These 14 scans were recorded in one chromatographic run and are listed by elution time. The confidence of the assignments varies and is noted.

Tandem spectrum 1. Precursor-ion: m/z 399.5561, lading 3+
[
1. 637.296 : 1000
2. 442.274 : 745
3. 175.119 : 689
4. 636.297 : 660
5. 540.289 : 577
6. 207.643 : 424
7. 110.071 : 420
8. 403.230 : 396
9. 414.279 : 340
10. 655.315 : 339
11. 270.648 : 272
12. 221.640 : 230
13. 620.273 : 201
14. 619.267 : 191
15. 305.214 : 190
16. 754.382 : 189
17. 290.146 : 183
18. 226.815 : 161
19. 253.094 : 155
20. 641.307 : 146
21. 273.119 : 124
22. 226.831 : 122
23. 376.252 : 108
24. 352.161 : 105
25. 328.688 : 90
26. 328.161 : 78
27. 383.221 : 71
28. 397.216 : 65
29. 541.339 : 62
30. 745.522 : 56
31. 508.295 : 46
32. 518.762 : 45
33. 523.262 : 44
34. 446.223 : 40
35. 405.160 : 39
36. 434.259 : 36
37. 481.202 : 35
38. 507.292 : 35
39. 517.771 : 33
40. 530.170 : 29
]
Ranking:
1. [TMTpro]-HVDHLDR via the M+1 peak	99%
PTMs: a TMTpro tag on the N-terminus | Molecular formula: C45[13C]7H83N15[15N]2O15 | Theoretical neutral mass: 1194.6430 Da | Stretches of unproven order: none
Peak identities: 110.071 [imm(H)]; 175.119 [y1]; 221.640 [b1²⁺]; 253.094 [internal DH]; 270.648 [y4²⁺]; 273.119 [y2-NH3]; 290.146 [y2]; 305.214 [intact tag]; 328.161 [y5²⁺]; 328.688 [b3²⁺]; 352.161 [internal VDH]; 397.216 [b4²⁺]; 403.230 [y3]; 414.279 [a1]; 442.274 [b1]; 481.202 [internal DHLD]; 523.262 [y4-NH3]; 540.289 [y4]; 541.339 [b2]; 655.315 [y5]; 754.382 [y6]

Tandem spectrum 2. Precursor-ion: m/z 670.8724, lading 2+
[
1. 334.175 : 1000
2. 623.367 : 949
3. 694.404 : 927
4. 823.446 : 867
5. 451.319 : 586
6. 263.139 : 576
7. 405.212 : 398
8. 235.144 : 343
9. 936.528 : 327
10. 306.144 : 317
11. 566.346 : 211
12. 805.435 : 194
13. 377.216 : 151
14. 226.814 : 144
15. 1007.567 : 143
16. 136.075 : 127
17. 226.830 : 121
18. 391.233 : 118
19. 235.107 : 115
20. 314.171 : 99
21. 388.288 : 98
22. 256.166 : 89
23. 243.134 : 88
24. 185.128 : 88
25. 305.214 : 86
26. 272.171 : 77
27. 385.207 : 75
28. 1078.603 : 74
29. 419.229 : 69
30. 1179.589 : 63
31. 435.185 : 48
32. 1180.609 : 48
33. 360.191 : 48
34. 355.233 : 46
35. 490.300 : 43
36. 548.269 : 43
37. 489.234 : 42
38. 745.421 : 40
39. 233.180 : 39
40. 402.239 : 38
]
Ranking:
1. VYAAIEAGDK[TMTpro]	99%
PTMs: a TMTpro tag on K10 | Molecular formula: C54[13C]7H98N12[15N]2O19 | Theoretical neutral mass: 1339.7308 Da | Stretches of unproven order: V1-Y2
Peak identities: 136.075 [imm(Y)]; 185.128 [internal AI]; 235.107 [internal YA]; 235.144 [a2]; 243.134 [internal IE]; 256.166 [internal AAI]; 263.139 [b2]; 305.214 [intact tag]; 306.144 [internal YAA]; 314.171 [internal AIE]; 334.175 [b3]; 377.216 [a4]; 385.207 [internal AAIE]; 405.212 [b4]; 419.229 [internal YAAI]; 451.319 [y1]; 566.346 [y2]; 623.367 [y3]; 694.404 [y4]; 805.435 [y5-H2O]; 823.446 [y5]; 936.528 [y6]; 1007.567 [y7]; 1078.603 [y8]

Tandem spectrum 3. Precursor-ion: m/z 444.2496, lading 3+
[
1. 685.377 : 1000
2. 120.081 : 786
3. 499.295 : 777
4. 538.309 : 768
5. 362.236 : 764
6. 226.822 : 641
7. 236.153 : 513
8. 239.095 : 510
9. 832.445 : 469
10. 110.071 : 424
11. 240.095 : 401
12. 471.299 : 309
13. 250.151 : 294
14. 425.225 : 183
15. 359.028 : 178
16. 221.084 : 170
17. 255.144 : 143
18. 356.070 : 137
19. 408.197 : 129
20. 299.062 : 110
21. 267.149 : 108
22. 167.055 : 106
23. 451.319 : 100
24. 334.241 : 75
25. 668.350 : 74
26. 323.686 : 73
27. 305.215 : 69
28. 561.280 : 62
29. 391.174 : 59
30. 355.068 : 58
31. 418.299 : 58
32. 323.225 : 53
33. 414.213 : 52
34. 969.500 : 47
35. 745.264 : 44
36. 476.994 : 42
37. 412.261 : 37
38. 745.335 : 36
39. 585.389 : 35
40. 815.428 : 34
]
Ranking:
1. [TMTpro]-GHFFLH[Oxidation]PR	75%
Peak identities: 110.071 [imm(H)]; 120.081 [imm(F)]; 250.151 [b2²⁺]; 255.144 [y2-NH3]; 305.215 [intact tag]; 323.686 [b3²⁺]; 334.241 [a1]; 362.236 [b1]; 408.197 [y3-NH3]; 414.213 [internal FLH[Oxidation]]; 425.225 [y3]; 471.299 [a2]; 499.295 [b2]; 538.309 [y4]; 561.280 [internal FFLH[Oxidation]]; 668.350 [y5-NH3]; 685.377 [y5]; 832.445 [y6]; 969.500 [y7]

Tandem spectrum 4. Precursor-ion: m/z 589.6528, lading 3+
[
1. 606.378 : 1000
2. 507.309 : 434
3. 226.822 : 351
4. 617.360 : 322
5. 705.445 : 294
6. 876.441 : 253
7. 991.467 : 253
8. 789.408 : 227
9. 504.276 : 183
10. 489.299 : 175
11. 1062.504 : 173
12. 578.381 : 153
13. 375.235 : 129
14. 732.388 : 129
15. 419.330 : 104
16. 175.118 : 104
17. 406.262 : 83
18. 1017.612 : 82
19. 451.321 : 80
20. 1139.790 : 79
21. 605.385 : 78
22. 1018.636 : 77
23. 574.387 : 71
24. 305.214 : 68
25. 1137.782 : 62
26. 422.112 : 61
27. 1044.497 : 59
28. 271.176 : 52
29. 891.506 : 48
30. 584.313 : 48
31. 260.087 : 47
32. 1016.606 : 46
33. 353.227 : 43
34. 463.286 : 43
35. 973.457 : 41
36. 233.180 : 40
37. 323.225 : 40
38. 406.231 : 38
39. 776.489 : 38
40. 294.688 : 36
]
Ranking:
1. [TMTpro]-TTVVADSGDIESIR	99%
PTMs: a TMTpro tag on the N-terminus | Molecular formula: C68[13C]7H128N18[15N]2O28 | Theoretical neutral mass: 1765.9382 Da | Stretches of unproven order: S12-I13
Peak identities: 175.118 [y1]; 260.087 [internal DSG]; 271.176 [y2-NH3]; 305.214 [intact tag]; 375.235 [y3]; 406.262 [b1]; 489.299 [b2-H2O]; 504.276 [y4]; 507.309 [b2]; 578.381 [a3]; 606.378 [b3]; 617.360 [y5]; 705.445 [b4]; 732.388 [y6]; 776.489 [b5]; 789.408 [y7]; 876.441 [y8]; 891.506 [b6]; 973.457 [y9-H2O]; 991.467 [y9]; 1044.497 [y10-H2O]; 1062.504 [y10]

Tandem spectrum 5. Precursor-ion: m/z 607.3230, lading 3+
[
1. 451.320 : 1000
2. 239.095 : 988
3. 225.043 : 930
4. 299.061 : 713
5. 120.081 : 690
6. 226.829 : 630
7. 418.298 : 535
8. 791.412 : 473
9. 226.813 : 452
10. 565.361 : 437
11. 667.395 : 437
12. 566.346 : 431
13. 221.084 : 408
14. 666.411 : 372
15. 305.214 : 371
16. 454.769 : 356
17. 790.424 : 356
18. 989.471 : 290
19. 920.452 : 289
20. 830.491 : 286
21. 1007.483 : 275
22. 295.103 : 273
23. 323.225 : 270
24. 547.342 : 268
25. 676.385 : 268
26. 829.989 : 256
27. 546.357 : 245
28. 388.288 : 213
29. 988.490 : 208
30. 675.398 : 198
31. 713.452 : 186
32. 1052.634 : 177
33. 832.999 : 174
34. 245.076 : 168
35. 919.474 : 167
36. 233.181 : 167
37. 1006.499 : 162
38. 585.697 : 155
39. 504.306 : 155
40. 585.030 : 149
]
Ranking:
1. [TMTpro]-LQEDESFTN[Deamidated]K[TMTpro]	65%
2. [TMTpro]-LQ[Deamidated]EDESFTNK[TMTpro]	30%
Peak identities (first sequence): 120.081 [imm(F)]; 305.214 [intact tag]; 418.298 [b1]; 451.320 [y1]; 546.357 [b2]; 566.346 [y2]; 667.395 [y3]; 675.398 [b3]; 790.424 [b4]; 919.474 [b5]; 988.490 [b6-H2O]; 989.471 [b6-NH3]; 1006.499 [b6]

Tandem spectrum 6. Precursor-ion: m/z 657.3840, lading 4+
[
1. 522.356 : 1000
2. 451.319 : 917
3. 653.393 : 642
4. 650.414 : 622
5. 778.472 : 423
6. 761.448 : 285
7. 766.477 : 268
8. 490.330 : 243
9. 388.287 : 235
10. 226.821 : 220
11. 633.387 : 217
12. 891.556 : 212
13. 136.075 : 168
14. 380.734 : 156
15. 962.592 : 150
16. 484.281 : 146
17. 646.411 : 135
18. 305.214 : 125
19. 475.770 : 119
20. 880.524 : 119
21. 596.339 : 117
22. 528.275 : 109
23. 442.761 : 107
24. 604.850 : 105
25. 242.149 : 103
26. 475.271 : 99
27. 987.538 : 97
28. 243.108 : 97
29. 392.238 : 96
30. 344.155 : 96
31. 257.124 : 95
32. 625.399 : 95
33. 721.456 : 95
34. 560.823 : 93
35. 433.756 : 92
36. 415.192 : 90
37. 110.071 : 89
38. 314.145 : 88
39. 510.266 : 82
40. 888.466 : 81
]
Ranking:
1. K[TMTpro]GYINSLGALTGGQALQQAK[TMTpro]	90%
2. [TMTpro]-KGYINSLGALTGGQALQQAK[TMTpro]	10%
PTMs: a TMTpro tag on K1 and a TMTpro tag on K20 | Molecular formula: C104[13C]14H198N28[15N]4O34 | Theoretical neutral mass: 2625.5099 Da | Stretches of unproven order: K1-G2, L7-A9, L10-Q14
Peak identities (first sequence): 136.075 [imm(Y)]; 242.149 [internal LQ]; 243.108 [internal GGQ]; 257.124 [internal QQ]; 305.214 [intact tag]; 314.145 [internal GGQA]; 344.155 [internal TGGQ]; 451.319 [y1]; 475.271 [b6-H2O²⁺]; 475.770 [b6-NH3²⁺]; 484.281 [b6²⁺]; 490.330 [b2]; 522.356 [y2]; 560.823 [b8-NH3²⁺]; 596.339 [b9-NH3²⁺]; 604.850 [b9²⁺]; 625.399 [a3]; 633.387 [y3-NH3]; 650.414 [y3]; 653.393 [b3]; 761.448 [y4-NH3]; 766.477 [b4]; 778.472 [y4]; 880.524 [b5]; 891.556 [y5]; 962.592 [y6]

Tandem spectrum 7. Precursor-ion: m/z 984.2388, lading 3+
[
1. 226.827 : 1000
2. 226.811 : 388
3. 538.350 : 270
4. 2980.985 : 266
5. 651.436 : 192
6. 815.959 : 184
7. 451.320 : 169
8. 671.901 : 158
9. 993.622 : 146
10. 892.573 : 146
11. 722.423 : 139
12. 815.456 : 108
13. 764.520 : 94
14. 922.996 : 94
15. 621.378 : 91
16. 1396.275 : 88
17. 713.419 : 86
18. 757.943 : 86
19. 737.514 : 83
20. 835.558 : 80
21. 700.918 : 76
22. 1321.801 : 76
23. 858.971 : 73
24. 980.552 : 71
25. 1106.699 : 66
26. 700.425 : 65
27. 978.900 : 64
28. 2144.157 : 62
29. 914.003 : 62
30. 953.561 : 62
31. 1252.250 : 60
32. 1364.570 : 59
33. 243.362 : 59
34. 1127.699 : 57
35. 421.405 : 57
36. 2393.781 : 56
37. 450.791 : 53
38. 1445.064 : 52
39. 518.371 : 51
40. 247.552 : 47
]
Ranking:
1. [TMTpro]-K[TMTpro]YNLNTTAN[Deamidated]SQLTGALLSK[TMTpro]	99%
PTMs: a TMTpro tag on the N-terminus, a TMTpro tag on K1, deamidation on N9 and a TMTpro tag on K19 | Molecular formula: C112[13C]21H223N27[15N]6O40 | Theoretical neutral mass: 2949.6957 Da | Stretches of unproven order: N3-L4
Peak identities: 450.791 [b2²⁺]; 451.320 [y1]; 538.350 [y2]; 621.378 [b5²⁺]; 651.436 [y3]; 671.901 [b6²⁺]; 713.419 [b7-H2O²⁺]; 722.423 [b7²⁺]; 737.514 [b1]; 757.943 [b8²⁺]; 764.520 [y4]; 815.456 [b9²⁺]; 815.959 [b9²⁺+i]; 835.558 [y5]; 858.971 [b10²⁺]; 892.573 [y6]; 914.003 [b11-H2O²⁺]; 922.996 [b11²⁺]; 993.622 [y7]; 1106.699 [y8]; 1127.699 [b4]; 1321.801 [y10]

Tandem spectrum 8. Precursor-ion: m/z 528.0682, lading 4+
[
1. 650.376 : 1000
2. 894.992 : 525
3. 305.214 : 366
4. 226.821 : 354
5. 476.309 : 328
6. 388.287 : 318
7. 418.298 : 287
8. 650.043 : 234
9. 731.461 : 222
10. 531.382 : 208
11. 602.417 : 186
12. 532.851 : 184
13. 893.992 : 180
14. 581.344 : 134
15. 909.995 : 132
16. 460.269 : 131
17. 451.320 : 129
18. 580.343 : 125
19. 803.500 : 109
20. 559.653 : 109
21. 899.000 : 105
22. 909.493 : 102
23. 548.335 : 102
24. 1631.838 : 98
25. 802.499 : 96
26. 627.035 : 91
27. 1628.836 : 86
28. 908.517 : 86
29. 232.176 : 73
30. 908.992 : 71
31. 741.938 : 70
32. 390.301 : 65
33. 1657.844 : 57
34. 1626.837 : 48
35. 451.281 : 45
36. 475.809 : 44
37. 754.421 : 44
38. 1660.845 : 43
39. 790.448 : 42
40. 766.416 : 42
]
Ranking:
1. [TMTpro]-LIAEAMDK[TMTpro]VGK[TMTpro] + a sodium ion in place of a proton (+21.982 Da) (site open)	90%
Peak identities: 305.214 [intact tag]; 390.301 [a1]; 418.298 [b1]; 451.320 [y1]; 460.269 [y7³⁺]; 531.382 [b2]; 580.343 [y5-NH3²⁺]; 602.417 [b3]; 731.461 [b4]; 754.421 [y8²⁺]; 802.499 [b5]

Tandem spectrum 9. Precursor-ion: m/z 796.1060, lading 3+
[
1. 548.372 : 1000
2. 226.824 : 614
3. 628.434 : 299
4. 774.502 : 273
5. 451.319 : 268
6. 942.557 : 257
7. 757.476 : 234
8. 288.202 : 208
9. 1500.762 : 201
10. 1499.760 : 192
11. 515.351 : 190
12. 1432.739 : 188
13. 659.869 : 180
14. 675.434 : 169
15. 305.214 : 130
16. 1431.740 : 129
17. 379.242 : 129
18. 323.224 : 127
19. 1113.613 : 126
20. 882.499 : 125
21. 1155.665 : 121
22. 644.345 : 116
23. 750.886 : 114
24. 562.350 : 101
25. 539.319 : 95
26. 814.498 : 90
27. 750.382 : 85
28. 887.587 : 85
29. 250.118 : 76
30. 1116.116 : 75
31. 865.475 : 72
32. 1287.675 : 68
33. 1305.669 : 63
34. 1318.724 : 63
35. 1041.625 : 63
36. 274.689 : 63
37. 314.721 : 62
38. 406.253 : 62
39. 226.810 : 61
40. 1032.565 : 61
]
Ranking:
1. [TMTpro]-PLLEGQVNYWGNYPK[TMTpro]	99%
PTMs: a TMTpro tag on the N-terminus and a TMTpro tag on K15 | Molecular formula: C100[13C]14H170N22[15N]4O29 | Theoretical neutral mass: 2385.2978 Da | Stretches of unproven order: P1-L2, G11-Y13
Peak identities: 274.689 [y2²⁺]; 305.214 [intact tag]; 451.319 [y1]; 515.351 [b2]; 548.372 [y2]; 628.434 [b3]; 757.476 [b4]; 814.498 [b5]; 865.475 [y5-NH3]; 882.499 [y5]; 942.557 [b6]; 1041.625 [b7]; 1155.665 [b8]; 1318.724 [b9]

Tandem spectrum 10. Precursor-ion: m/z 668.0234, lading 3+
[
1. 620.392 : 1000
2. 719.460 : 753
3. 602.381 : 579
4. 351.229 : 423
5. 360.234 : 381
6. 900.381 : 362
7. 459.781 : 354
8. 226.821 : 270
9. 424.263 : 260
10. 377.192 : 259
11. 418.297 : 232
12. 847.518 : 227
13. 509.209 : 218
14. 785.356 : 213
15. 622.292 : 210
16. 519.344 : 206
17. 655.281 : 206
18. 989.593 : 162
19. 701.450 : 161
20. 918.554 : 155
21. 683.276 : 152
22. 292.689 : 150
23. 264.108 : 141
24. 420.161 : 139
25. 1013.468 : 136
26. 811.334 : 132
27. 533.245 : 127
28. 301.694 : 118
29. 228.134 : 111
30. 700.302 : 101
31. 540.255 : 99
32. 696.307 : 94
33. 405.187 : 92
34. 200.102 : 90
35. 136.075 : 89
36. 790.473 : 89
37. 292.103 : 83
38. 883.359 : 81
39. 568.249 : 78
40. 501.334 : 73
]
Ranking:
1. [TMTpro]-ITTVQAAIDYIN[Ammonia-loss]GHQA	65%
2. [TMTpro]-ITTVQAAIDYINGHQ[Ammonia-loss]A	5%
Peak identities (first sequence): 136.075 [imm(Y)]; 200.102 [y2-H2O]; 228.134 [internal VQ]; 292.103 [internal N[Ammonia-loss]GH]; 405.187 [internal IN[Ammonia-loss]GH]; 418.297 [b1]; 420.161 [internal N[Ammonia-loss]GHQ]; 501.334 [b2-H2O]; 509.209 [y5]; 519.344 [b2]; 602.381 [b3-H2O]; 620.392 [b3]; 622.292 [y6]; 701.450 [b4-H2O]; 719.460 [b4]; 785.356 [y7]; 847.518 [b5]; 883.359 [y8-NH3]; 900.381 [y8]; 918.554 [b6]; 989.593 [b7]; 1013.468 [y9]

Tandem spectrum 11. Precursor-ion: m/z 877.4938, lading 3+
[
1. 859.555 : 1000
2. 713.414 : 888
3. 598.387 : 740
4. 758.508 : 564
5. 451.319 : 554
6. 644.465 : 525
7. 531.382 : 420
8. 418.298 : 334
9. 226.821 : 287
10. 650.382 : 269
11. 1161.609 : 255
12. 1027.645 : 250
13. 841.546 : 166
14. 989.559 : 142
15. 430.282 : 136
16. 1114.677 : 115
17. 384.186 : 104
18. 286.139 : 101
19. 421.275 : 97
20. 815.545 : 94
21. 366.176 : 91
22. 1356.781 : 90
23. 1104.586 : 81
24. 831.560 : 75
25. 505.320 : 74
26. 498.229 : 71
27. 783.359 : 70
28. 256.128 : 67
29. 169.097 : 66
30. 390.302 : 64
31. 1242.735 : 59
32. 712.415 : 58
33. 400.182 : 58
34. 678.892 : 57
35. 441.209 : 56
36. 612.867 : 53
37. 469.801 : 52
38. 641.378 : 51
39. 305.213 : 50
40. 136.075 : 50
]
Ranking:
1. [TMTpro]-ILINTPASQGGIGDLYN[Deamidated]FK[TMTpro]	99%
PTMs: a TMTpro tag on the N-terminus, deamidation on N17 and a TMTpro tag on K19 | Molecular formula: C108[13C]14H194N24[15N]4O35 | Theoretical neutral mass: 2629.4612 Da | Stretches of unproven order: P6-A7, L15-Y16
Peak identities: 136.075 [imm(Y)]; 169.097 [internal PA]; 256.128 [internal PAS]; 286.139 [internal IGD]; 305.213 [intact tag]; 384.186 [internal NTPA]; 390.302 [a1]; 418.298 [b1]; 441.209 [internal PASQG]; 451.319 [y1]; 498.229 [internal PASQGG]; 531.382 [b2]; 598.387 [y2]; 644.465 [b3]; 713.414 [y3]; 758.508 [b4]; 831.560 [a5]; 841.546 [b5-H2O]; 859.555 [b5]; 989.559 [y5]; 1027.645 [b7]; 1104.586 [y6]; 1114.677 [b8]; 1161.609 [y7]; 1242.735 [b9]; 1356.781 [b11]

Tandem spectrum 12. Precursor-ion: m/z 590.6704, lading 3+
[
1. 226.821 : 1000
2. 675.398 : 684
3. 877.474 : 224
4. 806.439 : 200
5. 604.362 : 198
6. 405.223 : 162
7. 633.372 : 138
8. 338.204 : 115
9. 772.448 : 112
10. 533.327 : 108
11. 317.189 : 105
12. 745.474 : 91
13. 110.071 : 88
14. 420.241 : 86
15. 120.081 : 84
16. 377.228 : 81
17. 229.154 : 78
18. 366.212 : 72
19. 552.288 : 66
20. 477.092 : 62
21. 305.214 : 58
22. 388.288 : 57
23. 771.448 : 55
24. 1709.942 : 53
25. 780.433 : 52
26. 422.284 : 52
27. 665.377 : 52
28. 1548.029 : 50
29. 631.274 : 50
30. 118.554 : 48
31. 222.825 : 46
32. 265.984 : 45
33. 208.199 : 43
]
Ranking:
1. [TMTpro]-DIAAMAIFPAVHPL	99%
PTMs: a TMTpro tag on the N-terminus | Molecular formula: C77[13C]7H133N17[15N]2O20S | Theoretical neutral mass: 1768.9871 Da | Stretches of unproven order: P9-V11, P13-L14
Peak identities: 110.071 [imm(H)]; 120.081 [imm(F)]; 229.154 [y2]; 305.214 [intact tag]; 317.189 [y6²⁺]; 366.212 [y3]; 405.223 [internal PAVH]; 420.241 [b1]; 533.327 [b2]; 604.362 [b3]; 633.372 [y6]; 675.398 [b4]; 780.433 [y7]; 806.439 [b5]; 877.474 [b6]

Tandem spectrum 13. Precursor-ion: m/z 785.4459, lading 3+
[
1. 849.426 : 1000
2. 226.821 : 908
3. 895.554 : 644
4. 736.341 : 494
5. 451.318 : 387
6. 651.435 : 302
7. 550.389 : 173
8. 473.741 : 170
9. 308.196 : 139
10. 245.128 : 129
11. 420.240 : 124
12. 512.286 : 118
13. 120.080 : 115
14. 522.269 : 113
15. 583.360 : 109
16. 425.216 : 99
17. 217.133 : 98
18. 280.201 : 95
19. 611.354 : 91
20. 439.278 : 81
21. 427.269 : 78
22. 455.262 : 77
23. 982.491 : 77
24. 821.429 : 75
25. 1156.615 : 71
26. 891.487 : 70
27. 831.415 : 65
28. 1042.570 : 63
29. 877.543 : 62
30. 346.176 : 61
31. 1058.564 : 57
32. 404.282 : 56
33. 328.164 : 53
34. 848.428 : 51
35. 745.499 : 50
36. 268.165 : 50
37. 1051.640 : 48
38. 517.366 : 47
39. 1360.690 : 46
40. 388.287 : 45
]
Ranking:
1. [TMTpro]-N[Deamidated]NSDLPPLFGVPFTVK[TMTpro]	98%
PTMs: a TMTpro tag on the N-terminus, deamidation on N1 and a TMTpro tag on K16 | Molecular formula: C98[13C]14H174N20[15N]4O30 | Theoretical neutral mass: 2353.3179 Da | Stretches of unproven order: N2-D4, P6-L8, G10-V11, P12-F13
Peak identities: 120.080 [imm(F)]; 217.133 [internal PF-CO]; 245.128 [internal PF]; 308.196 [internal LPP]; 328.164 [internal PFT-H2O]; 346.176 [internal PFT]; 420.240 [b1]; 439.278 [y5-H2O²⁺]; 451.318 [y1]; 455.262 [internal PPLF]; 512.286 [internal PPLFG]; 550.389 [y2]; 611.354 [internal PPLFGV]; 651.435 [y3]; 736.341 [b4]; 821.429 [a5]; 831.415 [b5-H2O]; 849.426 [b5]; 877.543 [y5-H2O]; 895.554 [y5]; 1051.640 [y7]; 1156.615 [b8]

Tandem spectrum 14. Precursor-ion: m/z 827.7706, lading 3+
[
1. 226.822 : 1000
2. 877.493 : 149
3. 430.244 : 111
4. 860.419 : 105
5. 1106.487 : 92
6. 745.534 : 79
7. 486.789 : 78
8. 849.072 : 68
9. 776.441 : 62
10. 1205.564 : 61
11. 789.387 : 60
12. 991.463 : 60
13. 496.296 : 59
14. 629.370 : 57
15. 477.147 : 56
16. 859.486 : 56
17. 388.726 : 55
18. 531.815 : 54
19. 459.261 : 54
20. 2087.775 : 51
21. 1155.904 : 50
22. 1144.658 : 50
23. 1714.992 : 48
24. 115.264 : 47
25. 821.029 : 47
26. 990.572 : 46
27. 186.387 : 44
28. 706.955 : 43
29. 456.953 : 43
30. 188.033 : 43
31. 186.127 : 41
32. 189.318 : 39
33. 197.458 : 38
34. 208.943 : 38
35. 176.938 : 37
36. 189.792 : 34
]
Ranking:
1. [TMTpro]-QTIETIATLVDMAEQATGQR via the M+1 peak	90%
PTMs: a TMTpro tag on the N-terminus | Molecular formula: C98[13C]7H179N27[15N]2O37S | Theoretical neutral mass: 2479.2913 Da | Stretches of unproven order: Q1-E4, A7-L9, E14-R20
Peak identities: 776.441 [b4]; 789.387 [y7]; 859.486 [b5-H2O]; 860.419 [y8]; 877.493 [b5]; 990.572 [b6]; 991.463 [y9]; 1106.487 [y10]; 1144.658 [b8-H2O]; 1205.564 [y11]

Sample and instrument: Digestion protease: trypsin. Instrument = Orbitrap Fusion Lumos.